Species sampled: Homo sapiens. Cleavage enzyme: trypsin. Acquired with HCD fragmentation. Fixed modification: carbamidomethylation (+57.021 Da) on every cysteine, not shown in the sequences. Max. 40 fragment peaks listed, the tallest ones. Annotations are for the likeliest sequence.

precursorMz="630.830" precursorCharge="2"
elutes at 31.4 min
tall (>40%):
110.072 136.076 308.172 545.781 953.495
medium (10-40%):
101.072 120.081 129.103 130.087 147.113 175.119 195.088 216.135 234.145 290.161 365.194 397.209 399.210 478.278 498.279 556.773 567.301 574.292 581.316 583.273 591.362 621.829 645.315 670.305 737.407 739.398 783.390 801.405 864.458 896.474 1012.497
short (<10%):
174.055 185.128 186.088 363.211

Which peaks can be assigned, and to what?
110.072 (immonium H) | 129.103 (y1-H2O) | 130.087 (y1-NH3) | 136.076 (immonium Y) | 147.113 (y1) | 195.088 (internal GH) | 216.135 (y2-H2O) | 234.145 (y2) | 290.161 (b3-H2O) | 308.172 (b3) | 365.194 (b4) | 397.209 (y3) | 478.278 (b5) | 545.781 (y10++) | 574.292 (y11++) | 583.273 (y5) | 591.362 (b6) | 621.829 (p-H2O++) | 670.305 (y6) | 783.390 (y7) | 864.458 (b9) | 896.474 (y8) | 953.495 (y9)

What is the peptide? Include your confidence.
LGHGLLSGEYSK
Confidence in the match: 0.85
Also possible: LGHGLLSGQ(deam)YSK (0.05)
The evidence is split between these peptides.

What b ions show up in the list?
b3, b4, b5, b6 and b9.

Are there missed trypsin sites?
Zero.

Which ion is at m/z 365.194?
Ion b4 is the peak at m/z 365.194: the first 4 residues (LGHG), charge 1+.

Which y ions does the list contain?
y1, y2, y3, y5, y6, y7, y8, y9, y10 and y11.